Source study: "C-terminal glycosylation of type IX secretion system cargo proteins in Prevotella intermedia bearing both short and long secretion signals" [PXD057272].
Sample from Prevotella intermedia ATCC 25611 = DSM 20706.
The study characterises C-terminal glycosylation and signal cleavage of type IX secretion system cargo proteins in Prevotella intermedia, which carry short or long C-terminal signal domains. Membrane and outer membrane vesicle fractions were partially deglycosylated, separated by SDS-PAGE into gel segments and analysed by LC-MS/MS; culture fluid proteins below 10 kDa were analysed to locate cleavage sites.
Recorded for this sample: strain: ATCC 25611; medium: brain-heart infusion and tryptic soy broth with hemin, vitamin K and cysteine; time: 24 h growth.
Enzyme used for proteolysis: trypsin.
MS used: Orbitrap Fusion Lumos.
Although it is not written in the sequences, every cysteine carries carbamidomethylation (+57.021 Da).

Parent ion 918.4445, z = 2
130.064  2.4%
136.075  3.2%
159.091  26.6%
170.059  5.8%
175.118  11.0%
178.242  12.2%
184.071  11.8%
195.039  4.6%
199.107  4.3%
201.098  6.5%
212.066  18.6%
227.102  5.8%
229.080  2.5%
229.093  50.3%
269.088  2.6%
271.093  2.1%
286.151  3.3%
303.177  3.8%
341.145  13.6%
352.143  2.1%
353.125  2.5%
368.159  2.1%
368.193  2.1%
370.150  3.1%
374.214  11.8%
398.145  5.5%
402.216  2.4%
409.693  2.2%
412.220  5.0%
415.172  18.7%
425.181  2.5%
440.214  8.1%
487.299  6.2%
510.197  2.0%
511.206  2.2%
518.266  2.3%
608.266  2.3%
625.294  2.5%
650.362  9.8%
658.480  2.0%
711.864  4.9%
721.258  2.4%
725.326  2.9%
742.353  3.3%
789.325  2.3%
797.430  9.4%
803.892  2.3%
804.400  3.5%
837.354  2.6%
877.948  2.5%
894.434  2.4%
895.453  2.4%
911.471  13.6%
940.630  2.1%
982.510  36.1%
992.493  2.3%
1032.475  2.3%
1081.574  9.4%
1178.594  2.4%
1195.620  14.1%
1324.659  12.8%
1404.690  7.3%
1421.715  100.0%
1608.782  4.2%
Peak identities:
m/z 175.118: y1 +R
m/z 303.177: y2 +Q
m/z 374.214: y3 +A
m/z 487.299: y4 +I
m/z 650.362: y5 +Y
m/z 797.430: y6 +F
m/z 911.471: y7 +N
m/z 982.510: y8 +A
m/z 1081.574: y9 +V
m/z 1195.620: y10 +N
m/z 1324.659: y11 +E
m/z 1421.715: y12 +P
m/z 804.400: y13²⁺ +W
m/z 229.093: b2 +NN
m/z 415.172: b3 +W
m/z 286.151: y2-NH3
m/z 1178.594: y10-NH3
m/z 1404.690: y12-NH3
m/z 212.066: b2-NH3
m/z 398.145: b3-NH3
m/z 837.354: b7-NH3
m/z 201.098: a2
m/z 199.107: internal PE-CO
m/z 227.102: internal PE
m/z 341.145: internal PEN
m/z 425.181: internal NFY
m/z 440.214: internal PENV
m/z 625.294: internal PENVAN
m/z 136.075: Y immonium
m/z 159.091: W immonium
Best candidate: NNWPENVANFYIAQR (prob. 99%)
Mods: none; Elemental formula: C83H118N24O24; Calculated mass: 1834.8751 Da; Intensity explained: 79%; Cleavages seen: 13 of 14; Residues whose order the peaks leave open: none